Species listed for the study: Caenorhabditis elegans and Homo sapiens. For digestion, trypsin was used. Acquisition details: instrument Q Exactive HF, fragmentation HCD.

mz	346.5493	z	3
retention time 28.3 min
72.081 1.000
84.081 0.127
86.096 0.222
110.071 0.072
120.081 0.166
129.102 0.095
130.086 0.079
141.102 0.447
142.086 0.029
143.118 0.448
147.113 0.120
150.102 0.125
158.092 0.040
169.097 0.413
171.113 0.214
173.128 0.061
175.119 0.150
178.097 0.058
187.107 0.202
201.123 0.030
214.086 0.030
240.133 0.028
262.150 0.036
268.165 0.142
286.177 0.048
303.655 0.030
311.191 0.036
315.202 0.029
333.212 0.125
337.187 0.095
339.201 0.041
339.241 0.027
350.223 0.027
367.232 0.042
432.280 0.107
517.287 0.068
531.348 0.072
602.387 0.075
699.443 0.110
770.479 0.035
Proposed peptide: VAPAPAVVK[Carboxymethyl]K, likely
Peak identities: {"Imm-V": 72.081, "Imm-K-17": 84.081, "y1-18": 129.102, "y1-17": 130.086, "internal AP-28": 141.102, "a2": 143.118, "y1": 147.113, "internal AP": 169.097, "b2": 171.113, "internal APA": 240.133, "b3": 268.165, "internal VK[Carboxymethyl]": 286.177, "y2-18": 315.202, "y2": 333.212, "internal APAP": 337.187, "b4": 339.201, "y6^2": 350.223, "internal PAVV": 367.232, "y3": 432.280, "y4": 531.348, "y5": 602.387, "y6": 699.443, "y7": 770.479}